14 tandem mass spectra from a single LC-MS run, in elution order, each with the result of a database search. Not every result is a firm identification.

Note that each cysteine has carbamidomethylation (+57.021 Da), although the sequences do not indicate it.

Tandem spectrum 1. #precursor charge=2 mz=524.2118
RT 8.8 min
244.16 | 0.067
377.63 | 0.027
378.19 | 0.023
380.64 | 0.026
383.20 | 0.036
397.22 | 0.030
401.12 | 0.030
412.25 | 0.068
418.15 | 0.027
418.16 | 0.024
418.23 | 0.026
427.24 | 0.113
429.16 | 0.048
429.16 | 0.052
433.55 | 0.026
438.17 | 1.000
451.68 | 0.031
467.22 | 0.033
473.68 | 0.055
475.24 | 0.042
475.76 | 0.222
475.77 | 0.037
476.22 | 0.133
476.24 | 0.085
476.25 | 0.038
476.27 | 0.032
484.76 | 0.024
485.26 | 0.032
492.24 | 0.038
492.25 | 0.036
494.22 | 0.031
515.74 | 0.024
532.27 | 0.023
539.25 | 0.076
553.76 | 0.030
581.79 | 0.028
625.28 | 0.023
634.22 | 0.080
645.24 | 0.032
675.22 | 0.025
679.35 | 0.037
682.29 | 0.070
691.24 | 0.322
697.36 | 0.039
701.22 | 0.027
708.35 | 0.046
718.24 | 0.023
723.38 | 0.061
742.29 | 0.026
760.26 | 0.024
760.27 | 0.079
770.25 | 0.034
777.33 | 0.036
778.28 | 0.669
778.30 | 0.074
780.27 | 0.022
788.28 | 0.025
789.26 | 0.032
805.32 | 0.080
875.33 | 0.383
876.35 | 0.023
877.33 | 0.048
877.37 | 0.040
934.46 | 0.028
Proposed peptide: TAPSGSEY[Phospho]R
P(correct): 99%
Next best: n/a
Modifications: phosphorylation on Y8
Precursor mass error: +1.9 ppm
Share of listed intensity explained: 53%
Cleavages seen: 5 of 8
Fragment matches:
418.15 → y2
634.22 → y4
691.24 → y5
778.28 → y6
875.33 → y7
438.17 → y7^2
401.12 → y2-17
760.27 → y6-18
380.64 → y6-18^2
429.16 → y7-18^2

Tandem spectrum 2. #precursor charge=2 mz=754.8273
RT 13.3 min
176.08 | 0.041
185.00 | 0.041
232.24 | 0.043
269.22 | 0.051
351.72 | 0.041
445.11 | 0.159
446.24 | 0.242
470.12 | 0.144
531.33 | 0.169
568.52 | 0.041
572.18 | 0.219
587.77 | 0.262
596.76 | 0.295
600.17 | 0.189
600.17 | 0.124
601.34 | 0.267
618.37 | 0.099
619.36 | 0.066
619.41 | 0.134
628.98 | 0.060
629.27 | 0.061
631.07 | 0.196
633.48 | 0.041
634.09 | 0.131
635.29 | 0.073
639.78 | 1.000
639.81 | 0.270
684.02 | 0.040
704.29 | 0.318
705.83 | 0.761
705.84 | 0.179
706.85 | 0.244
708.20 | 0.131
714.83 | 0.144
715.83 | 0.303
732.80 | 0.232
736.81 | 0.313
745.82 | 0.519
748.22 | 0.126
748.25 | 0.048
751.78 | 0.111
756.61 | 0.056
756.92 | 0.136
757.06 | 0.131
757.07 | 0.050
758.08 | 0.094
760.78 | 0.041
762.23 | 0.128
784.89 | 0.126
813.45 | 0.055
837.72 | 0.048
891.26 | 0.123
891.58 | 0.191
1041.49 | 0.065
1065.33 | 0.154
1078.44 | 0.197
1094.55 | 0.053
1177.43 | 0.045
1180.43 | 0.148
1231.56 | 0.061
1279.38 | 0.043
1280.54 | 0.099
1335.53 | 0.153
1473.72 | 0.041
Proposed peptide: TESGY[Phospho]GSESSLRR
P(correct): 95%
Next best: n/a
Modifications: phosphorylation on Y5
Precursor mass error: +6.4 ppm
Share of listed intensity explained: 39%
Cleavages seen: 7 of 12
Fragment matches:
531.33 → y4
618.37 → y5
446.24 → y8^2
639.78 → y11^2
704.29 → y12^2
762.23 → b7
891.26 → b8
1065.33 → b10
601.34 → y5-17
600.17 → b5-18
705.83 → precursor-98^2
745.82 → precursor-18^2

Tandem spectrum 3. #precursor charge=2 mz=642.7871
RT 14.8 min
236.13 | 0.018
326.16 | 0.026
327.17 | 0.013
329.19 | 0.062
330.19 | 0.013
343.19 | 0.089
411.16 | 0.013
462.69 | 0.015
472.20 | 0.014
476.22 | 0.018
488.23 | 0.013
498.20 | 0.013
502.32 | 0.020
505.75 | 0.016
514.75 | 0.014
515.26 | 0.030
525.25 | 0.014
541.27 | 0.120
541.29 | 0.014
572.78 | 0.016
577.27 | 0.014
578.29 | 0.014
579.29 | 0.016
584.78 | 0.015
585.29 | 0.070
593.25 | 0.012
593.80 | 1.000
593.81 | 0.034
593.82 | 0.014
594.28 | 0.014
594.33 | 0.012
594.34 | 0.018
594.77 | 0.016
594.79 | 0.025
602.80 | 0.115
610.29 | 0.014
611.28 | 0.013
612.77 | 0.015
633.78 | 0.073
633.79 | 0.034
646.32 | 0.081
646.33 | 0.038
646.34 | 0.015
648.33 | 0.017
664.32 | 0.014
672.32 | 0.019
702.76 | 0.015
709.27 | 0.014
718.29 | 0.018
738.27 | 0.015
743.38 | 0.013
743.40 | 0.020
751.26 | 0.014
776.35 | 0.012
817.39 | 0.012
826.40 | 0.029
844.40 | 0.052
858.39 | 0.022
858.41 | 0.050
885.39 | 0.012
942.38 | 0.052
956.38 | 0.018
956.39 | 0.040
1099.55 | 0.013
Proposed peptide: WRPHS[Phospho]PDGPR
P(correct): 99%
Next best: n/a
Modifications: phosphorylation on S5
Precursor mass error: +2.8 ppm
Share of listed intensity explained: 61%
Cleavages seen: 3 of 9
Fragment matches:
329.19 → y3
541.27 → y5
942.38 → y8
343.19 → b2
956.38 → b7
610.29 → y6-98
844.40 → y8-98
462.69 → y8-18^2
326.16 → b2-17
646.32 → b5-98
743.38 → b6-98
858.39 → b7-98
498.20 → b8-18^2
593.80 → precursor-98^2
633.78 → precursor-18^2

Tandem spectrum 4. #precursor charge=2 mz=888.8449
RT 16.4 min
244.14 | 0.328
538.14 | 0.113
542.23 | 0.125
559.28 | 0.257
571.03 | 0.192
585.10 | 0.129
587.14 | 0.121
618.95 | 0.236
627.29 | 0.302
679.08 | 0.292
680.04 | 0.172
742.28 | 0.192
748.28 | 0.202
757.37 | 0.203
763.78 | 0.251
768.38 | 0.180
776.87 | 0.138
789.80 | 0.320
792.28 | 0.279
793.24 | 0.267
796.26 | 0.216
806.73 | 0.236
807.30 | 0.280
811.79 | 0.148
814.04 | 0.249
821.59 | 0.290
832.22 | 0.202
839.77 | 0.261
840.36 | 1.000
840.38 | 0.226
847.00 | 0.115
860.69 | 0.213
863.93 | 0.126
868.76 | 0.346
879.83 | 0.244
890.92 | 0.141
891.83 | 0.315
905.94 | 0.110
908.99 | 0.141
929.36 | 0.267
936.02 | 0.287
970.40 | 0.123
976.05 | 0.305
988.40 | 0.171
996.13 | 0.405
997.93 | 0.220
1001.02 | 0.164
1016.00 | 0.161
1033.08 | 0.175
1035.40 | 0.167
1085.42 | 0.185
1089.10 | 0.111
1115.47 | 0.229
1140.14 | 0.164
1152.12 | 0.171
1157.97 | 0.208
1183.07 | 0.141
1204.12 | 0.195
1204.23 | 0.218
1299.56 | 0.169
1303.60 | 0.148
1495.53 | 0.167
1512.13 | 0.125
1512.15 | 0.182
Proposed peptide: SRS[Phospho]TTELDDY[Phospho]STNK
P(correct): 35%
Next best: S[Phospho]RSTTELDDY[Phospho]STNK 25%; SRST[Phospho]TELDDY[Phospho]STNK 15%; SRSTT[Phospho]ELDDY[Phospho]STNK 5%; none of these 20%
Fragment matches under the best match:
807.30 → y6
1035.40 → y8
244.14 → b2
742.28 → b6
970.40 → b8
1085.42 → b9
757.37 → b7-98
879.83 → precursor-18^2

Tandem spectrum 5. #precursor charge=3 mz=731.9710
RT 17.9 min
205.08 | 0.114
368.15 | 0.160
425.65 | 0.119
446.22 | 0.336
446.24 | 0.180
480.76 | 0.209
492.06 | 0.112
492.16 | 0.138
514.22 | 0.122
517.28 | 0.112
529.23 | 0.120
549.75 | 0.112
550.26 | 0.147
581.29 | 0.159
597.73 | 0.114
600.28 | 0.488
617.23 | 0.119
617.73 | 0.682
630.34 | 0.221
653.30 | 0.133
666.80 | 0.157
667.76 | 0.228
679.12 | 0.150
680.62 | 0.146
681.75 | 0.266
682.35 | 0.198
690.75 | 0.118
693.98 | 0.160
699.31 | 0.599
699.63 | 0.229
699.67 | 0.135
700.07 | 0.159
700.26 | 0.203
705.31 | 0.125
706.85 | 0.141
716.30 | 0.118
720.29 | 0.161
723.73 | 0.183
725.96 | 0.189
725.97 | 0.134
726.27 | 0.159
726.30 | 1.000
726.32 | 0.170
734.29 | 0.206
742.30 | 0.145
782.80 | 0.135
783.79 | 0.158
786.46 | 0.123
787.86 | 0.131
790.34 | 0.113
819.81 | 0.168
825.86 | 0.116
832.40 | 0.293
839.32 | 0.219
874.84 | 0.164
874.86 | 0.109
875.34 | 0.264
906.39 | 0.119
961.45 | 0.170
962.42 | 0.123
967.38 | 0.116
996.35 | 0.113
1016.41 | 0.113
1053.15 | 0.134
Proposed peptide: [Gln->pyro-Glu]-QRGSETGS[Phospho]ETHESDLAPSDK
P(correct): 40%
Next best: [Gln->pyro-Glu]-QRGS[Phospho]ETGSETHESDLAPSDK 25%; [Gln->pyro-Glu]-QRGSETGSET[Phospho]HESDLAPSDK 15%; [Gln->pyro-Glu]-QRGSET[Phospho]GSETHESDLAPSDK 5%
Fragment matches under the best match:
446.22 → y4
630.34 → y6
832.40 → y8
961.45 → y9
549.75 → y10^2
600.28 → y11^2
699.31 → b7
617.23 → b11^2
681.75 → b12^2
782.80 → b14^2
839.32 → b15^2
874.84 → b16^2
790.34 → b15-98^2
825.86 → b16-98^2
725.96 → precursor-18^3
726.30 → precursor-17^3
875.34 → b16^2 13C

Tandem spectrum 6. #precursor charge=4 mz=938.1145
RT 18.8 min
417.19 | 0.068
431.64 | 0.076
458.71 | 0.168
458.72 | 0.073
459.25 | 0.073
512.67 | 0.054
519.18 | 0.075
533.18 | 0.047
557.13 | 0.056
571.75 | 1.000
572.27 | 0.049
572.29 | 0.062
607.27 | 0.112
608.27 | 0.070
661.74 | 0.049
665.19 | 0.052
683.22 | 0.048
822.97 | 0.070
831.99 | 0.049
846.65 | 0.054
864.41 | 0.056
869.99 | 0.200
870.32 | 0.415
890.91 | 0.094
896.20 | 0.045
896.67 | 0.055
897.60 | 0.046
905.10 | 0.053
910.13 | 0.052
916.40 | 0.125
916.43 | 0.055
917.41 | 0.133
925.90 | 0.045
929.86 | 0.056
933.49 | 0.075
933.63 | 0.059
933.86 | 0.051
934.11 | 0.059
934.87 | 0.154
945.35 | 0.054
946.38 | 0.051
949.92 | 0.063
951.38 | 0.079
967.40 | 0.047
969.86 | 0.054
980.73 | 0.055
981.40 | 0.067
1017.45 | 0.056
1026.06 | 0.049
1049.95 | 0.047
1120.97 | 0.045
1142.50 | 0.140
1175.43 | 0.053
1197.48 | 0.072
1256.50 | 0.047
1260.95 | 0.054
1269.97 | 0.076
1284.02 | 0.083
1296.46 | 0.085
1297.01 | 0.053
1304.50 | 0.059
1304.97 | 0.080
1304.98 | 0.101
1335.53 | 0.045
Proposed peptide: QRS[Phospho]DDES[Phospho]PSTSSGSSDADQRDPAAPEPEEQEER
P(correct): 5%
Next best: QRSDDES[Phospho]PSTSSGSS[Phospho]DADQRDPAAPEPEEQEER 5%; QRSDDES[Phospho]PSTSSGS[Phospho]SDADQRDPAAPEPEEQEER 5%; QRSDDES[Phospho]PSTSS[Phospho]GSSDADQRDPAAPEPEEQEER 5%; none of these 80%
Fragment matches under the best match:
916.40 → y7
458.71 → y7^2
1142.50 → y9
571.75 → y9^2
607.27 → y10^2
890.91 → y15^2
1304.50 → b24^2
869.99 → b24^3
945.35 → b26^3
665.19 → b5-17
933.63 → precursor-18^4
933.86 → precursor-17^4
870.32 → b24^3 13C
917.41 → y7 13C
934.11 → precursor-17^4 13C

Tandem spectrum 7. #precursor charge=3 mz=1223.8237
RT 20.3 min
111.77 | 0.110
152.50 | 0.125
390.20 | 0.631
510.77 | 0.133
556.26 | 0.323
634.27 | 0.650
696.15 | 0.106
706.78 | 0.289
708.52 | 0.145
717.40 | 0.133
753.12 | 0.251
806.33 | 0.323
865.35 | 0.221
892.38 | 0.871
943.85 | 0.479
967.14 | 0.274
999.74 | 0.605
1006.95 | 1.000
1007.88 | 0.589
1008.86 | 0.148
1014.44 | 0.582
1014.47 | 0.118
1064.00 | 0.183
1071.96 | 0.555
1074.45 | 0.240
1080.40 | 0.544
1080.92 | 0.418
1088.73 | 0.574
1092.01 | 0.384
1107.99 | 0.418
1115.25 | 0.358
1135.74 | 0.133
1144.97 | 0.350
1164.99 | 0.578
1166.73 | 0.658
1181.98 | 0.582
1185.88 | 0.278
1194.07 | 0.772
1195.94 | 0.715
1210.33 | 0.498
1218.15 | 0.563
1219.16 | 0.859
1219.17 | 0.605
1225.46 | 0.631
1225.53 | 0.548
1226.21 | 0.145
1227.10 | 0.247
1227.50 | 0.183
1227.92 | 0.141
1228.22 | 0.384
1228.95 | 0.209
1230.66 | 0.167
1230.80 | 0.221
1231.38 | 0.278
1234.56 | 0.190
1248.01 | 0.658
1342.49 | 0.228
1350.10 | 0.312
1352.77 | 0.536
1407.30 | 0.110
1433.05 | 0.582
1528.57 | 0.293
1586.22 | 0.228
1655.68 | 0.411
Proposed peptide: VEEAEGHTEVTEAEGSQGTAEADGPGAS[Phospho]SGDEDASGR
P(correct): 30%
Next best: VEEAEGHTEVTEAEGSQGTAEADGPGASS[Phospho]GDEDASGR 25%; none of these 45%
Fragment matches under the best match:
390.20 → y4
634.27 → y6
806.33 → y8
1342.49 → y14
1528.57 → y16
943.85 → y20^2
1007.88 → y21^2
1655.68 → b16
892.38 → b17^2
1006.95 → b20^2
1218.15 → precursor-17^3

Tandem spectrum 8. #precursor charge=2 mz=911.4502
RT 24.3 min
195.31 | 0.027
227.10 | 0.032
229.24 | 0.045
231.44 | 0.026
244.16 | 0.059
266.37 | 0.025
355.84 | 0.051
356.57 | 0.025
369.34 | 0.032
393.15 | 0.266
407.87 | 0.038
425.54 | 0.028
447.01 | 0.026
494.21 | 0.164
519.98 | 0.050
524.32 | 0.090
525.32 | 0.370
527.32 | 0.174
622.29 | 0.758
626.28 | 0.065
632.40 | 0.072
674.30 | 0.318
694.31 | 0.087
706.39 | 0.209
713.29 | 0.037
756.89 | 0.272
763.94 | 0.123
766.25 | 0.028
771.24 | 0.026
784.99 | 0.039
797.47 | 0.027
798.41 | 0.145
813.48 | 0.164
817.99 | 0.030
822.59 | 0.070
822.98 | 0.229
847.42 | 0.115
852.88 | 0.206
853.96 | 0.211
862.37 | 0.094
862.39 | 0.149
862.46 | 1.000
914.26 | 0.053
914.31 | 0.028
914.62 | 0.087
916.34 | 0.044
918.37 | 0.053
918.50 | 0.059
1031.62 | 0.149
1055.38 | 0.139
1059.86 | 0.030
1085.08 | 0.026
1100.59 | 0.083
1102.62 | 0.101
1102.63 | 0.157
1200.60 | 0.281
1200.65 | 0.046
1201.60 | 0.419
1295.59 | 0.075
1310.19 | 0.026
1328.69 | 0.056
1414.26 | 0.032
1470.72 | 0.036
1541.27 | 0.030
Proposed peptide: KT[Phospho]PSKPPAQLS[Phospho]PSVPK
P(correct): 85%
Next best: KTPS[Phospho]KPPAQLS[Phospho]PSVPK 5%
Modifications: phosphorylation on T2 and phosphorylation on S11
Precursor mass error: +1.1 ppm
Share of listed intensity explained: 43%
Cleavages seen: 7 of 15
Fragment matches under the best match:
244.16 → y2
527.32 → y5
694.31 → y6
1200.60 → y11
1328.69 → y12
756.89 → y14^2
847.42 → y15^2
494.21 → b4
622.29 → b5
1295.59 → b11
1102.63 → y11-98
798.41 → y15-98^2
524.32 → b5-98
862.46 → precursor-98^2

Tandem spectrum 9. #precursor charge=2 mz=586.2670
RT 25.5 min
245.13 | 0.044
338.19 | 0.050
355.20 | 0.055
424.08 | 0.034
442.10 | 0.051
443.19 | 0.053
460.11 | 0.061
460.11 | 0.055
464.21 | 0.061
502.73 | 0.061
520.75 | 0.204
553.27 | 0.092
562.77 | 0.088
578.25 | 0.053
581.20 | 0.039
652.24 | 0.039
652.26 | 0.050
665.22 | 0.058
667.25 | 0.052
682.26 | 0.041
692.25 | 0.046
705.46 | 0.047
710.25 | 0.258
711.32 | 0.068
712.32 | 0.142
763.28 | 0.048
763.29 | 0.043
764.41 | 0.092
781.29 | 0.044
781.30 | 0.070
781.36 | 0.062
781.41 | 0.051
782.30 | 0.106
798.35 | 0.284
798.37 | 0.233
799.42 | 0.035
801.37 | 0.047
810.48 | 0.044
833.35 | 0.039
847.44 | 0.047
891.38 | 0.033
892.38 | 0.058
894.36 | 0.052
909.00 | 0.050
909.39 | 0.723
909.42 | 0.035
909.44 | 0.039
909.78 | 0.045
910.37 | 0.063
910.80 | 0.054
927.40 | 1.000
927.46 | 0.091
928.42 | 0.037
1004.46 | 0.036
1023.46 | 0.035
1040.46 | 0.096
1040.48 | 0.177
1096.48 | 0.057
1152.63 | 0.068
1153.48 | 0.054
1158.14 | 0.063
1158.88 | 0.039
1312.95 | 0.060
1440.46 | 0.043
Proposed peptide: MLESY[Phospho]LHAK
P(correct): 99%
Next best: n/a
Modifications: phosphorylation on Y5
Precursor mass error: +4.3 ppm
Share of listed intensity explained: 47%
Cleavages seen: 5 of 8
Fragment matches:
355.20 → y3
711.32 → y5
798.35 → y6
927.40 → y7
464.21 → y7^2
1040.48 → y8
520.75 → y8^2
245.13 → b2
909.39 → y7-18
910.37 → y7-17
1023.46 → y8-17
443.19 → b4-18
460.11 → int. ESY[Phospho]

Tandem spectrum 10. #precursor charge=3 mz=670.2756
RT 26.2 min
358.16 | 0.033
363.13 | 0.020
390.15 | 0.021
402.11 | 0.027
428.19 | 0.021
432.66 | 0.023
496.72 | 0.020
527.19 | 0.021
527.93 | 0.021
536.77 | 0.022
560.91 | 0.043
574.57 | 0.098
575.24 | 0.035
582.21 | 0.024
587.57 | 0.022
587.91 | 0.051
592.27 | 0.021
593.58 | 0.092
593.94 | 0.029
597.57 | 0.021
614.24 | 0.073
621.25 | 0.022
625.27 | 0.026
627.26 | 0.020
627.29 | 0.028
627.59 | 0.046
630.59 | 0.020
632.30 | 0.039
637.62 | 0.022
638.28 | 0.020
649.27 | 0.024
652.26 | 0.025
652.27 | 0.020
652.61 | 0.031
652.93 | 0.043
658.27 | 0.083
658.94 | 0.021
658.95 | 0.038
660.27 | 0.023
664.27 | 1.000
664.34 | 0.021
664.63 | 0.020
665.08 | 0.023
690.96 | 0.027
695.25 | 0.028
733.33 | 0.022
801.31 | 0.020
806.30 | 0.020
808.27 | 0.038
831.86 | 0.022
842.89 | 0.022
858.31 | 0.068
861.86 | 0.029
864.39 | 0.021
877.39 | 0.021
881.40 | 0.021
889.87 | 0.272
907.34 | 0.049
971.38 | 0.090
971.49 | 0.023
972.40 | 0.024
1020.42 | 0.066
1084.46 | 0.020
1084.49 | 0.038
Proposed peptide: ETGGTY[Phospho]HVILDESHY[Phospho]K
P(correct): 80%
Next best: ETGGTY[Phospho]HVILDES[Phospho]HYK 5%
Fragment matches under the best match:
614.24 → y4
858.31 → y6
971.38 → y7
1084.46 → y8
592.27 → y9^2
574.57 → y13^3
889.87 → y14^2
593.58 → y14^3
363.13 → y5-18^2
428.19 → b5-18
808.27 → b7-18
907.34 → b8-18
1020.42 → b9-18
637.62 → precursor-98^3
664.27 → precursor-18^3
402.11 → int. GTY[Phospho]

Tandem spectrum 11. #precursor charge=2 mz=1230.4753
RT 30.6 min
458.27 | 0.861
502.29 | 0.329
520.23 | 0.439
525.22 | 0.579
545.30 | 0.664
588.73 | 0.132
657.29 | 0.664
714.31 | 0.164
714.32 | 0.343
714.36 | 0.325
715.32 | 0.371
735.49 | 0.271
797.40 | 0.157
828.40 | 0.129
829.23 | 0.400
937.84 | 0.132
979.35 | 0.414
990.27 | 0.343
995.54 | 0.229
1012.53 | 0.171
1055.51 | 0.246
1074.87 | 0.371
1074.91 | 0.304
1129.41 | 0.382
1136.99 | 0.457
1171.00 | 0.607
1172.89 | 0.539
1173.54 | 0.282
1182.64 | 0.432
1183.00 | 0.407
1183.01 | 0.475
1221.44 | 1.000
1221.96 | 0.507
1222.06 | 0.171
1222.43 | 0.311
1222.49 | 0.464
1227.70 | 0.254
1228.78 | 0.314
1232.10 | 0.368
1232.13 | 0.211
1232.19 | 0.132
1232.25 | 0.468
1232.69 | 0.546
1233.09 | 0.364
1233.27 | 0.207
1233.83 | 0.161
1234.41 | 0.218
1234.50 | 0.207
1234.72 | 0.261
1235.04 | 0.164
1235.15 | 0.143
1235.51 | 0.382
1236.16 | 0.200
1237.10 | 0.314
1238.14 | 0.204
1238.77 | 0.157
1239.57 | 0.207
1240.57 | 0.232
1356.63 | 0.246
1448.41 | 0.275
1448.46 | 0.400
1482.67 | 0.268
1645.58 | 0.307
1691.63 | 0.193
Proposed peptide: GNLY[Phospho]SFGCPEY[Phospho]GQLGHNSDGK
P(correct): 75%
Next best: GNLYS[Phospho]FGCPEY[Phospho]GQLGHNSDGK 10%
Fragment matches under the best match:
520.23 → y5
657.29 → y6
714.31 → y7
979.35 → b8
1448.46 → b11
1221.44 → precursor-18^2
1221.96 → precursor-17^2

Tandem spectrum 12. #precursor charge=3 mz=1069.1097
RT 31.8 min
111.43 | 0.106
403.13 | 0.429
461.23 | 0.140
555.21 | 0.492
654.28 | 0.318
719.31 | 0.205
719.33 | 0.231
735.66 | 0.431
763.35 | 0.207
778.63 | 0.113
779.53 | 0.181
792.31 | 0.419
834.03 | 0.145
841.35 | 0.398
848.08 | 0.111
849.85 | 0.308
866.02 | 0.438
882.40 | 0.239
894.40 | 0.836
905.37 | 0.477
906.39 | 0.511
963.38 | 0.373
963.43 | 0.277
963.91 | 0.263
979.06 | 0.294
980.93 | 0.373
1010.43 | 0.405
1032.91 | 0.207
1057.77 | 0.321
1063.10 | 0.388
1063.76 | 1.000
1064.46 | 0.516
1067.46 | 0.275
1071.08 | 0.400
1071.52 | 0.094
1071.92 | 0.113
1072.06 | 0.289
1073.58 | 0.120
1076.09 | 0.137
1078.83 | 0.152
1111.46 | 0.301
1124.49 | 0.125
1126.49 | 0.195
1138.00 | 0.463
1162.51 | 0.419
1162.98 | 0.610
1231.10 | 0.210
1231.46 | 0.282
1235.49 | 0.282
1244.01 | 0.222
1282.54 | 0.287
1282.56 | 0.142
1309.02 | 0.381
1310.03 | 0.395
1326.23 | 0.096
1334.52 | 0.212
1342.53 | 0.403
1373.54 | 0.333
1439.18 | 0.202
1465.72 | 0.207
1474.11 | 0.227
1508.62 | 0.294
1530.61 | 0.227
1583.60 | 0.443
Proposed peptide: YCGHLY[Phospho]GLGSGSSYVQNGTGNAYEEEANK
P(correct): 70%
Next best: YCGHLYGLGSGSSY[Phospho]VQNGTGNAYEEEANK 15%
Fragment matches under the best match:
461.23 → y4
719.31 → y6
882.40 → y7
1067.46 → y9
1124.49 → y10
1282.56 → y12
980.93 → y18^2
1138.00 → y22^2
841.35 → b15^2
905.37 → b16^2
1244.01 → b23^2
1032.91 → b19-17^2
1235.49 → b23-17^2
1063.10 → precursor-18^3

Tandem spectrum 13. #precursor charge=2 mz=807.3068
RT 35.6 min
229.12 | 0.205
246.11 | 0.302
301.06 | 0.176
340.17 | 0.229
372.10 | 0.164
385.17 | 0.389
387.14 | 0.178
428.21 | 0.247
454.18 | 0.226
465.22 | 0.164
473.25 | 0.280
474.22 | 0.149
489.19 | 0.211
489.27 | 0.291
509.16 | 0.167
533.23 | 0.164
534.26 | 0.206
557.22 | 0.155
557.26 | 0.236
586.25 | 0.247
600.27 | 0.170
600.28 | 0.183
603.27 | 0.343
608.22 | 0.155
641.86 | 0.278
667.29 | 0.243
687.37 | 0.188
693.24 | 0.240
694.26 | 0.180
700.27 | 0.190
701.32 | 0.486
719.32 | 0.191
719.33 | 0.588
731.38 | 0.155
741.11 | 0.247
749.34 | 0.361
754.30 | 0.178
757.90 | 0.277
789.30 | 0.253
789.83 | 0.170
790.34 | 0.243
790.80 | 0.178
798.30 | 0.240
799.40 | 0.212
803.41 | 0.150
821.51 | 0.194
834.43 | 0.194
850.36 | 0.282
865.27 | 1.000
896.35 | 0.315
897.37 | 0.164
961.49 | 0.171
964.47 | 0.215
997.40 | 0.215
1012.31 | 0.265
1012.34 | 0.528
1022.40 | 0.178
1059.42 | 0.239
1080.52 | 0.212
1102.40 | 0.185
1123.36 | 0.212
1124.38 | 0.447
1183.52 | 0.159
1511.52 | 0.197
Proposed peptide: LDSSAQFGY[Phospho]Y[Phospho]FR
P(correct): 90%
Next best: n/a
Modifications: phosphorylation on Y9 and phosphorylation on Y10
Precursor mass error: -0.6 ppm
Share of listed intensity explained: 23%
Cleavages seen: 4 of 11
Fragment matches:
865.27 → y5
1012.34 → y6
693.24 → y10^2
229.12 → b2
474.22 → b5
749.34 → b7
1123.36 → y7-17
385.17 → b4-18
798.30 → precursor-18^2
246.11 → int. SSA

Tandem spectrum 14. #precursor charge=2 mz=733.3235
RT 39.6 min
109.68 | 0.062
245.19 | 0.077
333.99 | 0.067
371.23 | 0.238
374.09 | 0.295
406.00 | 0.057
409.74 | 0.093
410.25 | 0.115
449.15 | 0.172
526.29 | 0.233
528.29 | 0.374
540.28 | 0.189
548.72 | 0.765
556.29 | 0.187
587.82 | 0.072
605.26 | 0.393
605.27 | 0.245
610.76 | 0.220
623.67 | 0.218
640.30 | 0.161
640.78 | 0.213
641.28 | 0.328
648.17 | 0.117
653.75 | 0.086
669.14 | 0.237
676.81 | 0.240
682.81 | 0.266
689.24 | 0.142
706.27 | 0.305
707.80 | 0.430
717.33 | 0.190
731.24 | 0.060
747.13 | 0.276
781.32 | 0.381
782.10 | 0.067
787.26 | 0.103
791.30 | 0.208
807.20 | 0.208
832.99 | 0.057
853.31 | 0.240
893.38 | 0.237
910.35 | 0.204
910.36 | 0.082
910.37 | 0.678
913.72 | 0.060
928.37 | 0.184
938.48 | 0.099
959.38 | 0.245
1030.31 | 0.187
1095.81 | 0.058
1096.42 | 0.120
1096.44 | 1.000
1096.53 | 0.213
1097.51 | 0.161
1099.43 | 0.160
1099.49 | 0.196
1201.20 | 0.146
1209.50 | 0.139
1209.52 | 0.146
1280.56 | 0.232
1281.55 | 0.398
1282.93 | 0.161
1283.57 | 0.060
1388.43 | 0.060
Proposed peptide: NAALWEY[Phospho]EVYK
P(correct): 55%
Next best: NAALWEYEVY[Phospho]K 45%
Fragment matches under the best match:
781.32 → y5
910.36 → y6
1096.44 → y7
548.72 → y7^2
1209.52 → y8
605.26 → y8^2
1280.56 → y9
640.78 → y9^2
556.29 → b5
928.37 → b7
910.35 → b7-18
528.29 → a5
641.28 → y9^2 13C

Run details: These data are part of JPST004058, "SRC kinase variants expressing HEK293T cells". The sample under study is from Homo sapiens. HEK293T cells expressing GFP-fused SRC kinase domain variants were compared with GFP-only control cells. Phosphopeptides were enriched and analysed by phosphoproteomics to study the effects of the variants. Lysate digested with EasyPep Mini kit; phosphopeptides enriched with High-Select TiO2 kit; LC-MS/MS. Proteins were digested with trypsin.